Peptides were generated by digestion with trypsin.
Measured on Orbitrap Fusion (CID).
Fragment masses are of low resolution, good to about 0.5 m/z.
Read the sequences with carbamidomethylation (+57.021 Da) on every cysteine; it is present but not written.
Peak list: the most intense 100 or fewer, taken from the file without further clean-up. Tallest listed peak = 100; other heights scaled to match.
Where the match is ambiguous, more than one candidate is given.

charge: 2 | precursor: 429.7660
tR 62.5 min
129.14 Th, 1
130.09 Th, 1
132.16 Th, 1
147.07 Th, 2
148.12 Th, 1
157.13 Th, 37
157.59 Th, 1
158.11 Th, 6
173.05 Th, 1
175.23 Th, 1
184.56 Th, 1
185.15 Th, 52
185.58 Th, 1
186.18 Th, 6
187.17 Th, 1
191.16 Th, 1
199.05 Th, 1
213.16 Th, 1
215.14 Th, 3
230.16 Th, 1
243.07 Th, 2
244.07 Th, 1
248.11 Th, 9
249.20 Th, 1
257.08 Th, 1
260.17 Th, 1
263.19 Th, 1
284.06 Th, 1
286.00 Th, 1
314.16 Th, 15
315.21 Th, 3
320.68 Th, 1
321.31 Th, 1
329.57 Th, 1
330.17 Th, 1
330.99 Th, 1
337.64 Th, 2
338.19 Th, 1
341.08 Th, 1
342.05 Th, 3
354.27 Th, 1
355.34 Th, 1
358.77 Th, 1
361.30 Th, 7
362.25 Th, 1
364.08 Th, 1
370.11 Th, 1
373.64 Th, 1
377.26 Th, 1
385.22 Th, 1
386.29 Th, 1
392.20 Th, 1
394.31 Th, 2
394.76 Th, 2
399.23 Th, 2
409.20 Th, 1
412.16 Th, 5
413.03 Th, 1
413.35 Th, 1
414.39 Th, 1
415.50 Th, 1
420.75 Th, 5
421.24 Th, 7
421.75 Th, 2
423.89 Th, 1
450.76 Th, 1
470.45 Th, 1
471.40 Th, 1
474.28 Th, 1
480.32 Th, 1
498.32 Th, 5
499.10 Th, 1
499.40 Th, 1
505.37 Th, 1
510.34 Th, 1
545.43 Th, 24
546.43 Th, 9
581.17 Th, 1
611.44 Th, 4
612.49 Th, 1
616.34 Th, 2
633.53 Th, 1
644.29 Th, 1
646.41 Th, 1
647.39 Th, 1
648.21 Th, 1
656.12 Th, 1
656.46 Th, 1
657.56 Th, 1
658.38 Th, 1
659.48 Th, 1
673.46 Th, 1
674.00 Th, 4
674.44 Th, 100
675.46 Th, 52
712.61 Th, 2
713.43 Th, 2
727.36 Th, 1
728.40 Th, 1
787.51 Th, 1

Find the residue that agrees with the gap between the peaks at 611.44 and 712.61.
The peaks are 101.17 apart, matching threonine (T) with residue mass 101.05.

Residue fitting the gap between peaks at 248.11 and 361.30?
That is a gap of 113.19, so it matches leucine or isoleucine (L/I) (residue mass 113.08).

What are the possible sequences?
#1 ALELAITK 0.99

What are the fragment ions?
157.13 -> a2; 185.15 -> b2; 248.11 -> y2; 314.16 -> b3; 361.30 -> y3; 362.25 -> y3+i; 394.31 -> y7(2+); 399.23 -> a4; 420.75 -> precursor-H2O(2+); 498.32 -> b5; 545.43 -> y5; 546.43 -> y5+i; 611.44 -> b6; 612.49 -> b6+i; 674.44 -> y6; 675.46 -> y6+i; 712.61 -> b7

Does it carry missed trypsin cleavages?
None present.

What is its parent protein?
PH domain-containing protein (AB1Y20_016544, A0AB34IDU8), residues 575 to 582.